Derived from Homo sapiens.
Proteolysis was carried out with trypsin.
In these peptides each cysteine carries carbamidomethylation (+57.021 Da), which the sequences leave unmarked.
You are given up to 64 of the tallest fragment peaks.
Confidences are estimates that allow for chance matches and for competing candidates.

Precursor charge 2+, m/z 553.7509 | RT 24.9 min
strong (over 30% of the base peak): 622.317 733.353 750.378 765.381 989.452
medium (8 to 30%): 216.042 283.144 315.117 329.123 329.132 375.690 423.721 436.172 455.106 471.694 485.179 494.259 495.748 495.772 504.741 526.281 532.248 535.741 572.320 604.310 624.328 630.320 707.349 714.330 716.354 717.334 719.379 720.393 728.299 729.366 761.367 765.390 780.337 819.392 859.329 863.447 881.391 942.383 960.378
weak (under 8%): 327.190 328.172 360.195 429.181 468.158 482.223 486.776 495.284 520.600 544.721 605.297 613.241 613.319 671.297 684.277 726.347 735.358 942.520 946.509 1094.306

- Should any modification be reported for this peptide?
  Yes, it has phosphorylation on Y1.

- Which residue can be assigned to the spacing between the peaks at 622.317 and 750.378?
  For a gap of 128.061, the match is glutamine (Q), with residue mass 128.059.

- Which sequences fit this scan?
  Y[Phospho]LQQAFEK 0.99

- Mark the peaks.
  * 216.04 = a1+
* 329.12 = a2+
* 375.69 = y6++
* 423.72 = y7-NH3++
* 468.16 = b3-NH3+
* 485.18 = b3+
* 494.26 = y4+
* 604.31 = y5-H2O+
* 605.30 = y5-NH3+
* 613.24 = b4+
* 622.32 = y5+
* 684.28 = b5+
* 733.35 = y6-NH3+
* 750.38 = y6+
* 863.45 = y7+
* 942.38 = b7-H2O+
* 960.38 = b7+

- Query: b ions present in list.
  b3, b4, b5 and b7.

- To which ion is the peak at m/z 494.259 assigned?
  The ion at m/z 494.259 is y4+, corresponding to the last 4 residues (AFEK), charge 1+.